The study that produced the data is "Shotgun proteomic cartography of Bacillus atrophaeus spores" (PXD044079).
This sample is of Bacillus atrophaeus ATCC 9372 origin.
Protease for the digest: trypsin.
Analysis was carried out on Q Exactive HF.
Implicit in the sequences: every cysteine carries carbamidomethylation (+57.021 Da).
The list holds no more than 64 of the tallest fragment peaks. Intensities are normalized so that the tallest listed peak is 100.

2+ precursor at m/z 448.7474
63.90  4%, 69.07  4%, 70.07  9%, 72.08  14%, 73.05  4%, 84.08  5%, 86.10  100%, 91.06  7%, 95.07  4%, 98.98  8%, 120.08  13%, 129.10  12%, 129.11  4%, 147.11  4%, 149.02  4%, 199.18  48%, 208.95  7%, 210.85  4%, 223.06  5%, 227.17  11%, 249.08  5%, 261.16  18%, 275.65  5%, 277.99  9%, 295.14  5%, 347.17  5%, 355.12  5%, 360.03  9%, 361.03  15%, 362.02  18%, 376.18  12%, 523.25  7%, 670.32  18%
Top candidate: IIFFDNK
Estimated probability: 99%
Formula: C44H65N9O11; Calculated monoisotopic mass: 895.4804 Da; Mass error: -0.1 ppm; Explained intensity: 63%; Bond coverage: 5 of 6; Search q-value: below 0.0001; Protein match: Bacterial Pleckstrin homology domain-containing protein (BATR1942_08310, A0ABM5LXI0); Observed mass: 895.480 Da
Peak assignments:
* 84.08 = imm(K-NH3)
* 86.10 = imm(L/I)
* 120.08 = imm(F)
* 129.10 = y1-H2O
* 147.11 = y1
* 199.18 = a2
* 227.17 = b2
* 261.16 = y2
* 295.14 = int. FF
* 376.18 = y3
* 523.25 = y4
* 670.32 = y5